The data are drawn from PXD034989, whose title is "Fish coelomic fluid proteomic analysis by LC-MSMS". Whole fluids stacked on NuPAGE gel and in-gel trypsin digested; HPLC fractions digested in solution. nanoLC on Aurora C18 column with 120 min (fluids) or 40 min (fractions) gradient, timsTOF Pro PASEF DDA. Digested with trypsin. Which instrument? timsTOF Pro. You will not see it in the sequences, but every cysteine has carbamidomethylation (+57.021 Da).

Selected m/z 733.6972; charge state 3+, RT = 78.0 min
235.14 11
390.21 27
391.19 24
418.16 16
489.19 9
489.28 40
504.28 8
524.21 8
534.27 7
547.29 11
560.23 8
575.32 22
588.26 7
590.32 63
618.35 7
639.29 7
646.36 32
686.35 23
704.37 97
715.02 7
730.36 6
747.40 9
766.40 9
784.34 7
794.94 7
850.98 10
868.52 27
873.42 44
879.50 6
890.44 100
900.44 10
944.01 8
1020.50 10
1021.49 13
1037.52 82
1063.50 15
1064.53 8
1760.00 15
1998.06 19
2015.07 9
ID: YVQLAATSNDVFWNTVGSAR [0.99]
Mods: none
Calculated monoisotopic mass: 2198.0756 Da
Error: -2.7 ppm
Matched intensity: 72%
Measured neutral mass: 2198.070 Da
Assignments: 390.21 [y4]; 489.28 [y5 +V]; 590.32 [y6 +T]; 704.37 [y7 +N]; 890.44 [y8 +W]; 1037.52 [y9 +F]; 391.19 [b3 +YVQ]; 504.28 [b4 +L]; 575.32 [b5 +A]; 646.36 [b6 +A]; 747.40 [b7 +T]; 1063.50 [b10 +SND]; 686.35 [y7-H2O]; 873.42 [y8-NH3]; 235.14 [a2]; 418.16 [internal-TSND]